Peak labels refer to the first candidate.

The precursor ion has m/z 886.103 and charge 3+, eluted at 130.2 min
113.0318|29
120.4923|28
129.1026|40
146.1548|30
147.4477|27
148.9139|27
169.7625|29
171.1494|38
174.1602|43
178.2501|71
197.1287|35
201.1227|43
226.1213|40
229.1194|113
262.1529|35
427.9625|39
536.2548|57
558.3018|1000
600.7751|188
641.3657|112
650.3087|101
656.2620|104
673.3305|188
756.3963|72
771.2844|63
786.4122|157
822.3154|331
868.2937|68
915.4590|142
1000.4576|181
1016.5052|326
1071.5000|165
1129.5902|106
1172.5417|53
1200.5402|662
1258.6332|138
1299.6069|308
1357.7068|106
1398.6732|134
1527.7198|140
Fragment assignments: y2+ +SR = 262.15, y5+ +PQA = 558.30, y6+ +D = 673.33, y7+ +L = 786.41, y8+ +E = 915.46, y9+ +T = 1016.51, y10+ +L = 1129.59, y11+ +E = 1258.63, y12+ +V = 1357.71, b5+ = 641.37, b6+ +D = 756.40, b8+ +ED = 1000.46, b9+ +A = 1071.50, b9++ = 536.25, b10+ +E = 1200.54, b10++ = 600.78, b11+ +V = 1299.61, b11++ = 650.31, b12+ +V = 1398.67, b13+ +E = 1527.72, a10+ = 1172.54, internal-ID-CO = 201.12, internal-PQ = 226.12, internal-ID = 229.12
Putative peptide: REEIIDEDAEVVELTELDPQASR
Confidence in the match: firm, 99%
Molecular formula: C111H182N30O45; Taxon: Caenorhabditis elegans; Precursor neutral mass: 2655.287 Da

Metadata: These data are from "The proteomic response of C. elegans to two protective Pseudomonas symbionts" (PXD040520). This one is from Caenorhabditis elegans. Recorded for this sample: material: whole body; genotype: wild type; treatment: Escherichia coli OP50 (control); time: 12 h post L4 (young adult); medium: peptone-free medium plates. Digestion was done with trypsin. The spectra come from Orbitrap Fusion Lumos, and fragmentation was by HCD.